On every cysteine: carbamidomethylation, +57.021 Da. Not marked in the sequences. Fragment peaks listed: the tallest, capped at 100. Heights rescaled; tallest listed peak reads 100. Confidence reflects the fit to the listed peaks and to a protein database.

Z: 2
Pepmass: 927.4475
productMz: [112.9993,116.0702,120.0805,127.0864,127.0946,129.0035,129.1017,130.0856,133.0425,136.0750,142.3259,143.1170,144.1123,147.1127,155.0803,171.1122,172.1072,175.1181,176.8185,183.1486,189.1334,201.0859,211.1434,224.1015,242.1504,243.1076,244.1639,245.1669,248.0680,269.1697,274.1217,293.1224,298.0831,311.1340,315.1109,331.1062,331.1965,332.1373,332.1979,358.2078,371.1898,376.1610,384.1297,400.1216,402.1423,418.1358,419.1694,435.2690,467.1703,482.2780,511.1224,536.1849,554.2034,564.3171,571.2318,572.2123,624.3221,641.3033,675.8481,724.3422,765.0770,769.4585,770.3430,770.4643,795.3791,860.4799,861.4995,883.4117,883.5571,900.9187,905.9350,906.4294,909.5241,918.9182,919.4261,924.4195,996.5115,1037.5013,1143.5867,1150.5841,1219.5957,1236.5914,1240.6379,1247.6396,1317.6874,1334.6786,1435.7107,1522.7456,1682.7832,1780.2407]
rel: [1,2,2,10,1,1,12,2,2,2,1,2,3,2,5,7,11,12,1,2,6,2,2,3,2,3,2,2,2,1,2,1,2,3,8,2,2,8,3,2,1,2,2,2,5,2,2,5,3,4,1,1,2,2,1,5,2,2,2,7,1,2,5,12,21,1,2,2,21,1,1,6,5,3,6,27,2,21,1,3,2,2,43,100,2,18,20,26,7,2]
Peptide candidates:
  [Carbamyl]-KCSTSPLLEACEFLR (65%)
  K[Carbamyl]CSTSPLLEACEFLR (20%)
The doubt is over which residue is modified.
Species: Homo sapiens
Measured neutral mass: 1852.880 Da
Peak labels (top candidate): Imm-F 120.0805; Imm-C(cam) 133.0425; a1+ 144.1123; b1+ 172.1072; y1+ 175.1181; internal-PL-CO 183.1486; internal-EA 201.0859; internal-PL 211.1434; internal-CS 248.0680; b2-NH3+ 315.1109; b2+ 332.1373; b3-NH3+ 402.1423; b3+ 419.1694; y3+ 435.2690; y4+ 564.3171; y10++ 624.3221; y5+ 724.3422; y6+ 795.3791; y7+ 924.4195; y8+ 1037.5013; y9+ 1150.5841; y10+ 1247.6396; y11+ 1334.6786; y12+ 1435.7107; y13+ 1522.7456; y14+ 1682.7832

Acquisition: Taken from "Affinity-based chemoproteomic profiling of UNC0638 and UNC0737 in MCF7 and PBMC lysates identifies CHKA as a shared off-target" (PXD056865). Species: Homo sapiens. The sample: strain: peripheral blood mononuclear cells; material: whole cell lysate; extract: affinity pull-down on immobilised UNC0965 (biotinylated UNC0638). The enzyme used for digestion was trypsin. MS instrument: Q Exactive. Fragment peaks have been charge-reduced to 1+ wherever their charge could be determined.